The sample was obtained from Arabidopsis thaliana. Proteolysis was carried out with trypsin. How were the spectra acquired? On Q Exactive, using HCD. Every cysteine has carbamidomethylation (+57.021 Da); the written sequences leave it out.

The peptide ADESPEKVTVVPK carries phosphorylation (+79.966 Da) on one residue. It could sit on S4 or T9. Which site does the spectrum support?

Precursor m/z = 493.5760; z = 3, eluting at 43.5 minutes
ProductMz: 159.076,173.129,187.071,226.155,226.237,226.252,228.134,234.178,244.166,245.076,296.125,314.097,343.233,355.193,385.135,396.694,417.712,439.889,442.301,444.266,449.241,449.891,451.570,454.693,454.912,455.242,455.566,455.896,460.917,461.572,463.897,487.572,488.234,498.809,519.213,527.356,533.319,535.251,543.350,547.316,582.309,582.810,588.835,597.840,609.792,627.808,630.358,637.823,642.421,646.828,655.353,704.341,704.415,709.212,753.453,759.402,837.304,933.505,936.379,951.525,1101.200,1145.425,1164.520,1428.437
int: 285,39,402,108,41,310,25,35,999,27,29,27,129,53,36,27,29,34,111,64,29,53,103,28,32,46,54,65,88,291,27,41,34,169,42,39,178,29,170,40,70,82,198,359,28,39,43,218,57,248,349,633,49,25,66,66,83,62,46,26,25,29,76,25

S4 fits y9++ at 498.809, y5 at 543.350 and b7 at 837.304; the alternative, T9, fails to. The modification is on S4: ADES[Phospho]PEKVTVVPK.

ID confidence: 99%
What each peak is:
159.076  a2
187.071  b2
226.155  y2-H2O
244.166  y2
245.076  int. DE
343.233  y3
385.135  b4-H3PO4
442.301  y4
460.917  precursor-H3PO4+++
487.572  precursor-H2O+++
498.809  y9++
519.213  b9++
533.319  y10-H3PO4++
543.350  y5
582.309  y10++
582.810  y10++ isotope
597.840  y11-H3PO4++
637.823  y11-H2O++
642.421  y6
646.828  y11++
655.353  y12-H3PO4++
704.341  y12++
709.212  b6
837.304  b7
936.379  b8